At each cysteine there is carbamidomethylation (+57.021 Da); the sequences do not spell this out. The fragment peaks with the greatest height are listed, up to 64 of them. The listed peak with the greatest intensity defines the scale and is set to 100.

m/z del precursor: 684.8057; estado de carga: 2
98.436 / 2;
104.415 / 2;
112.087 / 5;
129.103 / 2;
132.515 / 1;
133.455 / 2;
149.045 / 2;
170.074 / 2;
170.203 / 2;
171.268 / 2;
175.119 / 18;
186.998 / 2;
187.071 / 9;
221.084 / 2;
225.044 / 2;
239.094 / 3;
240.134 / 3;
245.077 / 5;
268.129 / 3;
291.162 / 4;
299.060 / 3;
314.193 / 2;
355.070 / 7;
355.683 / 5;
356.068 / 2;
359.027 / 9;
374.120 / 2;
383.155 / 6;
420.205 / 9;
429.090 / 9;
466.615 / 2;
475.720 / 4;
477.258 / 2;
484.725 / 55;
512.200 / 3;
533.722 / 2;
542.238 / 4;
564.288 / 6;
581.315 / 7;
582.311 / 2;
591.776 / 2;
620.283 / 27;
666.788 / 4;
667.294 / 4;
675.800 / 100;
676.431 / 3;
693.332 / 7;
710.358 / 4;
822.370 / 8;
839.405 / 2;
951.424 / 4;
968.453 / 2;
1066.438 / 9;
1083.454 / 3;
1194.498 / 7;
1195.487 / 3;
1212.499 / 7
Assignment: EGVDEEESYRR
Confidence in the match: 99%
Precursor mass error: +1.1 ppm
Backbone bonds with an ion: 8 of 10
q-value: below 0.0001
Species: Bacillus atrophaeus
Measured neutral mass: 1367.597 Da
Fragment matches: imm R-NH3 = 112.087 | y1 = 175.119 | b2 = 187.071 | internal DE = 245.077 | b3-H2O = 268.129 | y2-NH3 = 314.193 | y5 2+ = 355.683 | internal DEE = 374.120 | b4-H2O = 383.155 | y6 2+ = 420.205 | y7-H2O 2+ = 475.720 | y3-NH3 = 477.258 | y7 2+ = 484.725 | b5-H2O = 512.200 | y8-NH3 2+ = 533.722 | y8 2+ = 542.238 | y4-NH3 = 564.288 | y4 = 581.315 | y9 2+ = 591.776 | y10 2+ = 620.283 | prec-H2O 2+ = 675.800 | y5-NH3 = 693.332 | y5 = 710.358 | y6-NH3 = 822.370 | y6 = 839.405 | y7-NH3 = 951.424 | y7 = 968.453 | y8-NH3 = 1066.438 | b10 = 1194.498

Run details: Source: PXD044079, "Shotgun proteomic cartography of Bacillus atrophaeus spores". Origin (species): Bacillus atrophaeus ATCC 9372. Conditions of this sample: strain: ATCC 9372; material: spores; extract: SDS-PAGE single band, trypsin digest. Enzymatic digestion was performed using trypsin. The mass spectrometer used for acquisition was Q Exactive HF.